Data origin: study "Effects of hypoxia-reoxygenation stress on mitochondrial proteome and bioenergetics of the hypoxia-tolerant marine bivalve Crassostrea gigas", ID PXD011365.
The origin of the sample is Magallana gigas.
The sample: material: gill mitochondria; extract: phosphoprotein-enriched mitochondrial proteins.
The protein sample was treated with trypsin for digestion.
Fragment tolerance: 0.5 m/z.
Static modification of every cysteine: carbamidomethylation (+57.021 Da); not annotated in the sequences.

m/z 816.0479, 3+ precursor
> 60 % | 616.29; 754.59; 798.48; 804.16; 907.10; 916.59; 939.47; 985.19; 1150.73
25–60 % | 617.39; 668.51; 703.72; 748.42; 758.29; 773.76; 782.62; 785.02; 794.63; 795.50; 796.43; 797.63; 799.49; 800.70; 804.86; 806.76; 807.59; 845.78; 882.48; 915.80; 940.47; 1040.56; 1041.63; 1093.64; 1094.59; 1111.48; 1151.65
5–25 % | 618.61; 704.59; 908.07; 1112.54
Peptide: VSCLGVTEDGM(ox)AVATGSWDSFLK (confidence 0.90)
Formula: C105H164N26O37S2 | Mass error: +1.1 ppm
Explained peaks: 616.29 -> b(6); 617.39 -> b(6) M+1; 668.51 -> b(13)++; 703.72 -> b(14)++; 754.59 -> b(15)++; 795.50 -> y(6); 796.43 -> y(6) M+1; 882.48 -> y(7); 915.80 -> y(17)++; 939.47 -> y(8); 940.47 -> y(8) M+1; 1040.56 -> y(9); 1041.63 -> y(9) M+1; 1111.48 -> y(10); 1112.54 -> y(10) M+1; 1150.73 -> b(22)++